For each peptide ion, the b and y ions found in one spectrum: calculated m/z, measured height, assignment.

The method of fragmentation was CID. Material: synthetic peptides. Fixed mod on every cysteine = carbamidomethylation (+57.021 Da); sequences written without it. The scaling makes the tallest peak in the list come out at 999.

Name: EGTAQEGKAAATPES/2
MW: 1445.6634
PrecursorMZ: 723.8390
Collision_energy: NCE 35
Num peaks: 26
235.092 75 y2
332.145 730 y3
359.156 11 b4
433.193 430 y4
472.228 32 b10++
487.215 97 b5
504.230 75 y5
507.746 86 b11++
558.270 43 b12++
575.267 32 y6
580.283 21 y12++
616.257 86 b6
630.807 54 y13++
646.304 107 y7
659.318 21 y14++
671.318 376 b14++
673.279 32 b7
801.374 54 b8
831.421 129 y9
872.411 75 b9
943.448 183 b10
960.463 247 y10
1014.485 451 b11
1088.522 64 y11
1115.533 999 b12
1159.559 21 y12

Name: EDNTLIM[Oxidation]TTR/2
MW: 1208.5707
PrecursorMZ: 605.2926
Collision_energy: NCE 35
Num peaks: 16
245.077 10 b2
276.167 50 y2
359.120 20 b3
377.214 190 y3
426.236 10 y7++
460.167 60 b4
483.258 50 y8++
524.250 689 y4
573.251 210 b5
637.334 999 y5
686.336 70 b6
750.418 300 y6
833.371 30 b7
851.466 90 y7
934.419 10 b8
965.508 50 y8

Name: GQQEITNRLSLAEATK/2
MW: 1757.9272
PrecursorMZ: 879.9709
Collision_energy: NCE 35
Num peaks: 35
314.146 69 b3
319.198 344 y3
443.188 138 b4
448.240 310 y4
519.277 413 y5
556.273 103 b5
564.294 69 b10++
602.338 69 y11++
620.836 69 b11++
632.361 310 y6
656.354 207 b12++
657.320 69 b6
658.880 379 y12++
719.393 413 y7
720.876 138 b13++
723.402 172 y13++
756.394 207 b14++
771.363 69 b7
787.431 482 y14++
806.918 379 b15++
832.477 276 y8
851.460 103 y15++
927.464 379 b8
988.579 103 y9
1040.548 586 b9
1102.621 172 y10
1127.580 482 b10
1203.669 861 y11
1240.664 861 b11
1311.702 792 b12
1316.753 241 y12
1440.744 999 b13
1445.796 103 y13
1511.781 758 b14
1612.829 276 b15

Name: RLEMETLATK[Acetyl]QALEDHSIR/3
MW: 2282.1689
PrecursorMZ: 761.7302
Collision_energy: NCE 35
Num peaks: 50
256.651 80 y4++
270.192 20 b2
288.203 60 y2
314.164 40 y5++
375.235 190 y3
378.685 20 y6++
380.687 20 b6++
399.235 70 b3
435.227 120 y7++
437.229 20 b7++
470.746 140 y8++
472.747 40 b8++
512.294 709 y4
523.271 50 b9++
530.276 90 b4
534.775 60 y9++
608.324 110 b10++
619.828 180 y10++
627.321 410 y5
659.318 200 b5
670.352 300 y11++
672.353 130 b11++
705.870 160 y12++
707.872 480 b12++
756.363 130 y6
812.936 50 y14++
828.935 80 b14++
869.448 809 y7
873.450 460 b7
877.458 60 y15++
886.448 50 b15++
940.485 999 y8
942.978 130 y16++
944.487 789 b8
954.978 230 b16++
998.494 210 b17++
1007.499 50 y17++
1045.535 529 b9
1055.036 250 b18++
1064.041 120 y18++
1068.543 719 y9
1215.640 210 b10
1238.649 220 y10
1339.696 90 y11
1343.699 130 b11
1410.734 40 y12
1414.736 80 b12
1527.820 20 b13
1656.863 20 b14
1771.890 60 b15

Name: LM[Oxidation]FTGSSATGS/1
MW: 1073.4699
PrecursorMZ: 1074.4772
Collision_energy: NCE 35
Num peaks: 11
408.195 15 b3
509.220 61 y6
566.242 212 y7
653.296 182 b6
667.289 227 y8
740.328 272 b7
811.365 530 b8
814.358 999 y9
912.413 802 b9
961.393 30 y10
969.435 515 b10

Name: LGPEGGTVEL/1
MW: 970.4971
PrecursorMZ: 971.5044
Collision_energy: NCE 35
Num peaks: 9
397.208 53 b4
454.230 35 b5
511.251 53 b6
575.304 123 y6
612.299 105 b7
711.367 526 b8
801.399 999 y8
840.410 806 b9
858.420 158 y9

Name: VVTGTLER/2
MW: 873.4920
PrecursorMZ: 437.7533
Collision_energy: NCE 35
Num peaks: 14
175.119 30 y1
199.144 320 b2
300.192 60 b3
304.162 20 y2
338.685 100 y6++
357.213 10 b4
417.246 30 y3
458.261 20 b5
518.293 30 y4
571.345 20 b6
575.315 110 y5
676.362 999 y6
700.388 10 b7
775.431 10 y7

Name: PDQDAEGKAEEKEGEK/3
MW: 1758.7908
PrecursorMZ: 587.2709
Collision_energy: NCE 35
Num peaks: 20
213.087 10 b2
333.177 103 y3
341.146 31 b3
424.703 999 y7++
456.173 82 b4
462.219 226 y4
524.269 999 y9++
527.210 31 b5
649.797 360 b12++
656.252 72 b6
713.274 72 b7
714.318 515 b13++
742.829 82 b14++
841.369 51 b8
848.400 41 y7
912.406 21 b9
1041.448 62 b10
1047.532 41 y9
1170.491 41 b11
1298.586 21 b12

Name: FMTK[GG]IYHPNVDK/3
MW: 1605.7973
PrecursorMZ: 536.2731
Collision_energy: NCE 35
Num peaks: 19
262.140 10 y2
279.116 50 b2
286.656 20 y5++
355.185 20 y6++
380.164 20 b3
436.717 30 y7++
475.251 10 y4
493.259 60 y8++
518.258 50 b7++
572.304 100 y5
614.328 90 y9++
622.302 10 b4
664.852 999 y10++
709.363 20 y6
730.372 70 y11++
730.853 140 b11++
735.386 20 b5
872.426 10 y7
985.510 10 y8

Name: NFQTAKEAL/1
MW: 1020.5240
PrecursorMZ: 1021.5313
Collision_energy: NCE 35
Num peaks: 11
390.177 60 b3
460.277 150 y4
491.225 90 b4
531.314 80 y5
562.262 200 b5
632.361 110 y6
690.357 90 b6
760.420 40 y7
819.400 859 b7
890.437 999 b8
907.488 50 y8

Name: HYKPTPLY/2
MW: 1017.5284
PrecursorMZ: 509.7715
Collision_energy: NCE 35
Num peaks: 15
263.642 43 b4++
295.165 109 y2
301.130 478 b2
314.166 22 b5++
362.692 109 b6++
392.218 543 y3
419.235 999 b7++
429.224 87 b3
493.266 65 y4
590.318 65 y5
627.325 348 b5
718.413 391 y6
724.378 43 b6
837.462 109 b7
881.477 500 y7